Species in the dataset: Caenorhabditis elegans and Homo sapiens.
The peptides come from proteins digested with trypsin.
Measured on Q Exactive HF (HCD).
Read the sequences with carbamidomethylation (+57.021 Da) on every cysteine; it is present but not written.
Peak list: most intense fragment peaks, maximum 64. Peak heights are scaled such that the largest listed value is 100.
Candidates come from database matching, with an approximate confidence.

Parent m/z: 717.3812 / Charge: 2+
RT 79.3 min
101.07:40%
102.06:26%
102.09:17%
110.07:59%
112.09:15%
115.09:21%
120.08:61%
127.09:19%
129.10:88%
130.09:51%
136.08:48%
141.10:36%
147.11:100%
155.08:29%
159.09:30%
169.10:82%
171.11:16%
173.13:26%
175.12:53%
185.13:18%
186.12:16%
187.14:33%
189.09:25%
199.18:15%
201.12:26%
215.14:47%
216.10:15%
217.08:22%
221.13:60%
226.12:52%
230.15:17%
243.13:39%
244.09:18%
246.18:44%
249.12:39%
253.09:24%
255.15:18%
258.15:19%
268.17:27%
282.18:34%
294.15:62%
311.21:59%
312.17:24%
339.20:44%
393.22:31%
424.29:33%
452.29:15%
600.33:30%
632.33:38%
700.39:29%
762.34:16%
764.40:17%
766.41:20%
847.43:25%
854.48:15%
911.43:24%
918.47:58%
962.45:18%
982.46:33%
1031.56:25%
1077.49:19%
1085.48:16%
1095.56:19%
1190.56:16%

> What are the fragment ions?
147.11 = y1 +K, 294.15 = y2 +M[+15.9949], 393.22 = y3 +V, 764.40 = y7, 911.43 = y8 +M[+15.9949], 982.46 = y9 +A, 1095.56 = y10 +L, 632.33 = y12²⁺ +PA, 171.11 = b2 +LG, 268.17 = b3 +P, 339.20 = b4 +A, 452.29 = b5 +L, 129.10 = y1-H2O, 130.09 = y1-NH3, 230.15 = y2-CH4SO, 847.43 = y8-CH4SO, 918.47 = y9-CH4SO, 1031.56 = y10-CH4SO, 600.33 = y12-CH4SO²⁺, 311.21 = a4, 424.29 = a5, 226.12 = int GPA, 282.18 = int PAL

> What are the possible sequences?
LGPALAM[+15.9949]GNTVVM[+15.9949]K
Reliability: 99%
Other possibilities: none

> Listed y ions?
y1, y2, y3, y7, y8, y9, y10 and y12.

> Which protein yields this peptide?
Aldehyde dehydrogenase domain-containing protein (alh-1, Q20780, Caenorhabditis elegans), residues 189 to 202.

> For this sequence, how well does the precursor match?
Taking 717.3782 as the calculated m/z, the error equals +4.2 ppm.